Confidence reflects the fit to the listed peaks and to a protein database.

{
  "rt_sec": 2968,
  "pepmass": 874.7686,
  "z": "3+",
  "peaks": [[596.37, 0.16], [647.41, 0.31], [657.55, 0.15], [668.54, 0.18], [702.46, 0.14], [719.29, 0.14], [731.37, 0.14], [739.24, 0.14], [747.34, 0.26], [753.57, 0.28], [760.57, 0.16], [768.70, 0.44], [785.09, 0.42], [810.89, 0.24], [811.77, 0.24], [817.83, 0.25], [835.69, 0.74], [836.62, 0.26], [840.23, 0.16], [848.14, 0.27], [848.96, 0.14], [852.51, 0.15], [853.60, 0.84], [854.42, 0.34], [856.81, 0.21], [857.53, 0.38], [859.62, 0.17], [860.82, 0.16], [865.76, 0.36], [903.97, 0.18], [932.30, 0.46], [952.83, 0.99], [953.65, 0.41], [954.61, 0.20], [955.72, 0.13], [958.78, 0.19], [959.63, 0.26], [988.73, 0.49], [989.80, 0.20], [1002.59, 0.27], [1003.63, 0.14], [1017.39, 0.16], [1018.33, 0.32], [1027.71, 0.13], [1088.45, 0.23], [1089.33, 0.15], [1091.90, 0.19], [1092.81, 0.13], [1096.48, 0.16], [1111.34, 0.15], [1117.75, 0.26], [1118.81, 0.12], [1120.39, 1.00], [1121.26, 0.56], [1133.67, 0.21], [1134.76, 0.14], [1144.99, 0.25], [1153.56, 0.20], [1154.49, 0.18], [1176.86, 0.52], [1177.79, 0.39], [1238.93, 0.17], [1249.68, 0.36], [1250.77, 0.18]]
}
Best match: GNVLGM[Oxidation]MPHPERAVDELLGSADGLK [likely] / GNVLGMM[Oxidation]PHPERAVDELLGSADGLK [unlikely]
Protein match: Phosphoribosylformylglycinamidine synthase subunit PurQ (purQ, P12041) | Location: 186-210 | Taxon: Bacillus subtilis | Measured neutral mass: 2621.284 Da
Matched peaks for the first candidate: 647.41 -> y7, 668.54 -> b12 2+, 719.29 -> b7, 753.57 -> b14 2+, 760.57 -> y8, 785.09 -> y22 3+, 810.89 -> b15 2+, 835.69 -> y16 2+, 903.97 -> y17 2+, 932.30 -> b17 2+, 952.83 -> y18 2+, 988.73 -> b18 2+, 1002.59 -> y10, 1003.63 -> y10 iso1, 1017.39 -> b19 2+, 1018.33 -> y19 2+, 1091.90 -> y20 2+, 1096.48 -> b21 2+, 1117.75 -> y11, 1118.81 -> y11 iso1, 1120.39 -> y21 2+, 1153.56 -> b22 2+, 1176.86 -> y22 2+, 1238.93 -> b24 2+

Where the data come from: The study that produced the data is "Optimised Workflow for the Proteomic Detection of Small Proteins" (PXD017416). Sample species: Bacillus subtilis subsp. subtilis str. 168. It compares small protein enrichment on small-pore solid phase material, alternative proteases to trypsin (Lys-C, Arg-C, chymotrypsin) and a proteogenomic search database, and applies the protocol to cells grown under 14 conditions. The sample: strain: 168 trp+; material: cells (intracellular proteins); extract: Lys-C digest; method: LTQ Orbitrap Elite, CID. The peptides come from proteins digested with trypsin. The fragments were produced by CID. Fragment masses are of low resolution, good to about 0.5 m/z.